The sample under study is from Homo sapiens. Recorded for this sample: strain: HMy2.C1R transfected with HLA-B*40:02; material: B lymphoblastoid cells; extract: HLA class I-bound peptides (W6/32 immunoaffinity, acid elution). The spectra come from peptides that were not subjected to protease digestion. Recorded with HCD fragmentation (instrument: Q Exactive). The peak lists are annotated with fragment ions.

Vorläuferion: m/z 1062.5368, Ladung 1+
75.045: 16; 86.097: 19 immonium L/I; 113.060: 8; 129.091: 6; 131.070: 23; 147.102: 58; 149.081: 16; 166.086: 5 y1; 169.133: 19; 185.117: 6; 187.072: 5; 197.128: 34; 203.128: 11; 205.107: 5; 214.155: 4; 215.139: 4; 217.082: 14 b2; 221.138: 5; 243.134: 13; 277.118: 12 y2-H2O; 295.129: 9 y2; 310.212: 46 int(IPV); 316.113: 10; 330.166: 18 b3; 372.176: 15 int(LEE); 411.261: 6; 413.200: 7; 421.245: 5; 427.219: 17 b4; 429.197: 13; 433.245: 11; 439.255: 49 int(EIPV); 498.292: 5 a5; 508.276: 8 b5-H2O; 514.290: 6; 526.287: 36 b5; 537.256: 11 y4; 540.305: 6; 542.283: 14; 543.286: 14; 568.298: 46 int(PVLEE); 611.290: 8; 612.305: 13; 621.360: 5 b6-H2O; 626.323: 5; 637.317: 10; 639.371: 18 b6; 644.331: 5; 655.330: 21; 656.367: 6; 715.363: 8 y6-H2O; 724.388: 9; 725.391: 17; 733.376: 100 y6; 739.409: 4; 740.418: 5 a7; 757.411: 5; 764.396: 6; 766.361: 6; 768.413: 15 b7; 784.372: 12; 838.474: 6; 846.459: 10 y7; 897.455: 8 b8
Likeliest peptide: SEIPVLEEF 99%
Modifications: none
Mass error: +1.3 ppm
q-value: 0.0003
Protein's organism: Homo sapiens
Precursor neutral mass: 1061.530 Da
Stretches of unproven order: S1-E2